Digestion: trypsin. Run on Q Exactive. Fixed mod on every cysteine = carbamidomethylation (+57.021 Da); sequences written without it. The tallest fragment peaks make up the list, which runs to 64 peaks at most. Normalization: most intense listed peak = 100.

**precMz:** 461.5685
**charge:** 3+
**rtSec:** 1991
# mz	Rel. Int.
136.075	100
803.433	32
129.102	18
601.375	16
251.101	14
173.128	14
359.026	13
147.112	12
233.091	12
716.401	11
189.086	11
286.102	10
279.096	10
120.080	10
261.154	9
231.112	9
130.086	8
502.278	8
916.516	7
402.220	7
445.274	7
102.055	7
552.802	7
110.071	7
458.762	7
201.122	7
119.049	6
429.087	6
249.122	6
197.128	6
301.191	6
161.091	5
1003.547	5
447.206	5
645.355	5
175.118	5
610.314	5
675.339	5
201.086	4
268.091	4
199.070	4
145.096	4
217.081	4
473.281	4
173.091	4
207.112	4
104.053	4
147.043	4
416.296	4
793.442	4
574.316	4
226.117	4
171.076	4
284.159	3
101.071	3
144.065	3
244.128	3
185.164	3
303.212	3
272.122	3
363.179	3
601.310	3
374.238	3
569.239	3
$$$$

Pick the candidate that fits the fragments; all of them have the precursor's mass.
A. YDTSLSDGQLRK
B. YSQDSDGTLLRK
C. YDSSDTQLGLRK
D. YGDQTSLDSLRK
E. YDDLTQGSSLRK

Choice A, YDTSLSDGQLRK.

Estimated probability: 0.99
Matched peaks: 147.112 (y1), 303.212 (y2), 416.296 (y3), 601.375 (y5), 301.191 (y5++), 716.401 (y6), 803.433 (y7), 402.220 (y7++), 916.516 (y8), 458.762 (y8++), 1003.547 (y9), 502.278 (y9++), 552.802 (y10++), 610.314 (y11++), 279.096 (b2), 129.102 (y1-H2O), 130.086 (y1-NH3), 601.310 (y11-H2O++), 251.101 (a2), 161.091 (internal TS-CO), 171.076 (internal TS-H2O), 173.128 (internal SL-CO), 189.086 (internal TS), 199.070 (internal DT-H2O), 201.122 (internal SL), 217.081 (internal DT), 101.071 (imm(Q)), 136.075 (imm(Y))